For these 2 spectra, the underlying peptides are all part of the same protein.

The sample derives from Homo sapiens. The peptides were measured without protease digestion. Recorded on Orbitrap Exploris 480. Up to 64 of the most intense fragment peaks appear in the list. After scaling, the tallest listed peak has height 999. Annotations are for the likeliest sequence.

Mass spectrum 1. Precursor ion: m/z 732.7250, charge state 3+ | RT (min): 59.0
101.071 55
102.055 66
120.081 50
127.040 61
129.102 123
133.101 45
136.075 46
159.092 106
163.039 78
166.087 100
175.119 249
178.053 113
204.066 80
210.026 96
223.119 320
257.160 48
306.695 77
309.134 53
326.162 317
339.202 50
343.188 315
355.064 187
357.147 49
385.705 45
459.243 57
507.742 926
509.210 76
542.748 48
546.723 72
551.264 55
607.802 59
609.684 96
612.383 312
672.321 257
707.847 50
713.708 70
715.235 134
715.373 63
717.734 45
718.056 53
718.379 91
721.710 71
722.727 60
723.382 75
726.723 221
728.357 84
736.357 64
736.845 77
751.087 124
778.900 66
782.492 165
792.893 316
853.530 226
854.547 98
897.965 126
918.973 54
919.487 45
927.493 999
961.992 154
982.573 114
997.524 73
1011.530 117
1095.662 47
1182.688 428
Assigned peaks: 175.119 y1 +R; 612.383 y5; 306.695 y5 2+; 782.492 y7 +GL; 853.530 y8 +A; 982.573 y9 +E; 1095.662 y10 +L; 1182.688 y11 +S; 927.493 y17 2+; 343.188 b2 +WR; 385.705 b6 2+; 507.742 b8 2+ +ED; 551.264 b9 2+ +S; 607.802 b10 2+ +L; 672.321 b11 2+ +E; 707.847 b12 2+ +A; 736.357 b13 2+ +G; 792.893 b14 2+ +L; 897.965 b16 2+ +PL; 961.992 b17 2+ +Q; 1011.530 b18 2+ +V; 257.160 y2-NH3; 918.973 y17-NH3 2+; 326.162 b2-NH3; 542.748 b9-NH3 2+; 726.723 precursor-H2O 3+; 339.202 int. PLQ; 101.071 imm. Q; 102.055 imm. E; 159.092 imm. W
Leading candidate: WRPSSREDSLEAGLPLQVR [0.99]

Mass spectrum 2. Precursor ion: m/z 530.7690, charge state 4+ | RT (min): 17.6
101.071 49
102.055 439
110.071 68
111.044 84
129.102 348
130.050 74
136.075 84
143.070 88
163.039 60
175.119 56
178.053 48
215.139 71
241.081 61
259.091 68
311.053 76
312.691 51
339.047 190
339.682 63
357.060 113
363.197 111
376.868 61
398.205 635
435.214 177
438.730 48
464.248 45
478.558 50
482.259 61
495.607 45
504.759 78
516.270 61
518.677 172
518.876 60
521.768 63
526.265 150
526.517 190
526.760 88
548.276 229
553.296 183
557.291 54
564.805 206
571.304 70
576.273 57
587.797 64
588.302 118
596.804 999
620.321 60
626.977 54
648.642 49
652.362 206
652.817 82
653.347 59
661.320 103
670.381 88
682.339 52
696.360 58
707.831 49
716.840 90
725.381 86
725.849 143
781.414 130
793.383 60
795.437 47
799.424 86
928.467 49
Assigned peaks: 175.119 y1 +R; 339.682 y5 2+; 793.383 y6 +D; 504.759 y8 2+ +SK; 548.276 y9 2+ +S; 596.804 y10 2+ +P; 398.205 y10 3+; 661.320 y11 2+ +E; 725.849 y12 2+ +E; 571.304 b5; 670.381 b6 +V; 799.424 b7 +E; 928.467 b8 +E; 564.805 y10-CH4SO 2+; 587.797 y10-H2O 2+; 588.302 y10-NH3 2+; 652.817 y11-NH3 2+; 716.840 y12-H2O 2+; 482.259 b4-H2O; 553.296 b5-H2O; 652.362 b6-H2O; 653.347 b6-NH3; 781.414 b7-H2O; 102.055 a1; 215.139 a2; 526.265 precursor-H2O 4+; 526.517 precursor-NH3 4+; 241.081 int. EE-H2O; 259.091 int. EE
Leading candidate: ELKEAVEEPSSKDVM(ox)EKR [0.99]

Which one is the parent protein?
Chromogranin-A (CHGA, P10645).

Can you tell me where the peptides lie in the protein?
ELKEAVEEPSSKDVMEKR (116-133), WRPSSREDSLEAGLPLQVR (394-412).

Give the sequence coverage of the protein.
8% of the protein: 37 of 457 residues.